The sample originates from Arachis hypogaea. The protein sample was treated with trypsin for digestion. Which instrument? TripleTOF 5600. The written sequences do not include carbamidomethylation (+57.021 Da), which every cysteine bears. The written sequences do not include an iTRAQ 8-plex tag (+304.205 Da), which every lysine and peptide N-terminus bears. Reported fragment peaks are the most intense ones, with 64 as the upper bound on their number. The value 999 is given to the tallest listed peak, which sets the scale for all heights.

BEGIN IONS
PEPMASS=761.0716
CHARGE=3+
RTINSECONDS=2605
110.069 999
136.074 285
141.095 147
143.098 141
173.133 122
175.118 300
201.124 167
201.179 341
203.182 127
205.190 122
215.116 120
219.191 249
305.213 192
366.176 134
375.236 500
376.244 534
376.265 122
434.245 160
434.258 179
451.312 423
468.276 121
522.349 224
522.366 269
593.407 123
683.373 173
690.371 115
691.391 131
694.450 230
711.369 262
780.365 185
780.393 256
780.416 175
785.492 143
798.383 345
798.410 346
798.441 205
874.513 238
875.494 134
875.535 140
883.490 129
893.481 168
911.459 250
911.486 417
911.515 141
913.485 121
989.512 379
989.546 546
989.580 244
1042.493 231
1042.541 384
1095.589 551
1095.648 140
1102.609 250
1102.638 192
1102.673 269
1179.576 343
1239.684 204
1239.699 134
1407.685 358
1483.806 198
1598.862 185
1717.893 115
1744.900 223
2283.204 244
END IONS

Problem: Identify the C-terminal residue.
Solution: Arginine [R].

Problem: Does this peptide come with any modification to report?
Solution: Nope.

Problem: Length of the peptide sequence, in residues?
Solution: A total of 17 residues.

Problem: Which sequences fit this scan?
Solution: ENYSIMHLDLASLDSIR (confidence 0.99)

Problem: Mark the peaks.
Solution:
imm. H: 110.069
y3: 375.236
b5: 911.486
y9: 989.512
b9: 1407.685
b4: 798.383
b7: 1179.576
y1: 175.118
imm. Y: 136.074
b3: 711.369
b4-H2O: 780.393
y10: 1102.609
y8: 874.513
y11: 1239.684
y13: 1483.806
tag ion: 305.213
b1: 434.258
a3: 683.373
b5-H2O: 893.481
internal-HLD: 366.176
y6: 690.371

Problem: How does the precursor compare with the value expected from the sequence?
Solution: Using the theoretical m/z of 761.0648, one obtains an error of +8.9 ppm.

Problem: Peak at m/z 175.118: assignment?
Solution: mz=175.118; ion=y1; description=the last residue (R), charge 1+

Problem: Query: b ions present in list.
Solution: b1, b3, b4, b5, b7 and b9.

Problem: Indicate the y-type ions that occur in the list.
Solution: y1, y3, y6, y8, y9, y10, y11 and y13.